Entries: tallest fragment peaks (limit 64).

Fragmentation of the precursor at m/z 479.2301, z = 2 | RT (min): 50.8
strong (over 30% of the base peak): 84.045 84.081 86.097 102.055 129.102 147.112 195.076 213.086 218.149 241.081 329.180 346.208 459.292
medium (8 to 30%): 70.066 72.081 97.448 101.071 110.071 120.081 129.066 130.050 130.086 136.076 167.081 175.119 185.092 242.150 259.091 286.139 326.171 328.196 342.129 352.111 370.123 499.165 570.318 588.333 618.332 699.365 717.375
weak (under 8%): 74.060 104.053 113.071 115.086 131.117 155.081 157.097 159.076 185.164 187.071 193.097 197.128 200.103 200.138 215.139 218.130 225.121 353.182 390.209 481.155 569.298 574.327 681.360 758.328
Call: [-17.0265]-QEEELQAK
Certainty: almost certain, 99%
PTMs: cyclisation to pyroglutamate on the N-terminus; Theoretical neutral mass: 956.4451 Da; Explained intensity: 73%; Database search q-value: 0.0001; From protein: Myosin-10 (Myh10, Q61879)
Annotation: 84.045: a1; 84.081: K-NH3 immonium; 86.097: L/I immonium; 101.071: Q immonium; 102.055: E immonium; 129.102: y1-H2O; 130.086: y1-NH3; 147.112: y1; 200.103: QA internal; 200.138: y2-H2O; 213.086: a2; 218.149: y2; 241.081: b2; 242.150: LQ internal; 259.091: EE internal; 328.196: y3-H2O; 329.180: y3-NH3; 342.129: a3; 346.208: y3; 352.111: b3-H2O; 370.123: b3; 459.292: y4; 481.155: b4-H2O; 499.165: b4; 570.318: y5-H2O; 588.333: y5; 699.365: y6-H2O; 717.375: y6

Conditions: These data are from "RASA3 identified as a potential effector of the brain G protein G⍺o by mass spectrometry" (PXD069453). The sample originates from Mus musculus. Sample details: material: whole brain lysate immunoprecipitate; treatment: control IgG IP; extract: gel plug in-gel tryptic digest. The protein sample was treated with trypsin for digestion. Which instrument? Q Exactive Plus.